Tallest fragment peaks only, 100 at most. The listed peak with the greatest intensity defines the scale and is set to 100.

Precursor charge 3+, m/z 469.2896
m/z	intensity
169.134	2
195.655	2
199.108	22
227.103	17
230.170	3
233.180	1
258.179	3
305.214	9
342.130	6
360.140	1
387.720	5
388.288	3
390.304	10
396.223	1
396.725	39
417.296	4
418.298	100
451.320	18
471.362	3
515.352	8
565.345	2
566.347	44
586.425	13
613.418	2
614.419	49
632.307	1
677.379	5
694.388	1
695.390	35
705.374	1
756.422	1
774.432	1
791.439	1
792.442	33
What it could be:
- [TMTpro]-IPVPEDK[TMTpro] [99%]
Modified residues: a TMTpro tag on the N-terminus and a TMTpro tag on K7 | Monoisotopic mass: 1404.8474 Da | Intensity explained: 93% | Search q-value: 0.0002 | Precursor neutral mass: 1404.847 Da | Stretches of unproven order: none
Matched peaks: 418.30 is b1, 614.42 is b3, 566.35 is y2, 396.73 is y4²⁺, 695.39 is y3, 792.44 is y4, 199.11 is int(PE-CO), 451.32 is y1, 227.10 is int(PE), 586.43 is a3, 390.30 is a1, 305.21 is tag ion, 515.35 is b2, 342.13 is int(PED), 677.38 is y3-H2O, 387.72 is y4-H2O²⁺, 774.43 is y4-H2O

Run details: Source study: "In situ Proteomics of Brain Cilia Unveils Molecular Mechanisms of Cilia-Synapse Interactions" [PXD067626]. Organism of origin: Mus musculus. Experimental condition: extract: streptavidin-enriched biotinylated proteins; fraction: fraction 5. The proteins were cleaved with trypsin. Precursors were fragmented using HCD.